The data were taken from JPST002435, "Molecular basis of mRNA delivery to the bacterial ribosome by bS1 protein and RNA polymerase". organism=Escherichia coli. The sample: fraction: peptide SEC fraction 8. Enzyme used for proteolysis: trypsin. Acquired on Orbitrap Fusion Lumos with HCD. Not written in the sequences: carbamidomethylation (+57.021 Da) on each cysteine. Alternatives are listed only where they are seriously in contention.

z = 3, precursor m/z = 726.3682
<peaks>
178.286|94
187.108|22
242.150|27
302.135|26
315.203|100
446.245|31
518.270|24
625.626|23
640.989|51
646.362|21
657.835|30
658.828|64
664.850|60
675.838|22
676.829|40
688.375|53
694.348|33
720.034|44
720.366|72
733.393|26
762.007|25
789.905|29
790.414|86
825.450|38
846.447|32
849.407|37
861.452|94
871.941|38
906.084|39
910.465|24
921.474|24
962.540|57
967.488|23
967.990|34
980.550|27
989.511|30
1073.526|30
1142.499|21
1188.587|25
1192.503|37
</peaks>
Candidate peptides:
- AGLNEINLPELQAGSSIMPAK with an aluminium ion in place of three protons (+23.958 Da) (unlocalised)	0.40
Observed mass: 2176.083 Da
Ion assignments: 315.203 -> y3; 861.452 -> y9; 790.414 -> y8; 720.366 -> p-H2O+++; 676.829 -> y13++; 825.450 -> b8; 694.348 -> b7-H2O; 446.245 -> y4; 989.511 -> y10; 242.150 -> b3; 733.393 -> y7; 1188.587 -> b11; 646.362 -> y6